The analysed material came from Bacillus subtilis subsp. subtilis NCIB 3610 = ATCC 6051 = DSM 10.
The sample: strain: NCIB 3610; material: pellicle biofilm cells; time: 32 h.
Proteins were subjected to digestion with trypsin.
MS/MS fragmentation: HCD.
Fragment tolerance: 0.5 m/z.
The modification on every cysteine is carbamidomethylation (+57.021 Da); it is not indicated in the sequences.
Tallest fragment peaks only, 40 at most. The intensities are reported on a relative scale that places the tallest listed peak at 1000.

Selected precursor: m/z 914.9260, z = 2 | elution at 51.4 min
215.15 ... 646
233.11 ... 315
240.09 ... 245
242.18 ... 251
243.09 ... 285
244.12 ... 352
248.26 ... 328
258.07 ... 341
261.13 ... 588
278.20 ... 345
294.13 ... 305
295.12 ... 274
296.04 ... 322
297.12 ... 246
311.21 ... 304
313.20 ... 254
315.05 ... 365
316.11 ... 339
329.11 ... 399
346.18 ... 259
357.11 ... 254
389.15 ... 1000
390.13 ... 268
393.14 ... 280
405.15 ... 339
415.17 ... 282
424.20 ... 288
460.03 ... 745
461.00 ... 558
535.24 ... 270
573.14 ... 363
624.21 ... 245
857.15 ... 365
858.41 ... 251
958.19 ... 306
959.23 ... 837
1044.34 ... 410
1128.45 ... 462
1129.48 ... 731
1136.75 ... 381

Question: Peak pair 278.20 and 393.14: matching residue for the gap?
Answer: A gap of 114.94 fits aspartate (D), residue mass 115.03.

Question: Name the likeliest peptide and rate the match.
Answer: MEQALQGLTSFTEDMK, 0.99

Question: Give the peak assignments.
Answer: 278.20 is y2; 393.14 is y3; 857.15 is y7; 958.19 is y8; 1128.45 is y10; 261.13 is b2; 389.15 is b3; 460.03 is b4; 573.14 is b5; 243.09 is b2-H2O; 233.11 is a2; 390.13 is b3 13C

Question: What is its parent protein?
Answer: HTH-type transcriptional repressor NagR (nagR, O34817), residues 79 to 94.

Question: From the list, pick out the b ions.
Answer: b2, b3, b4 and b5.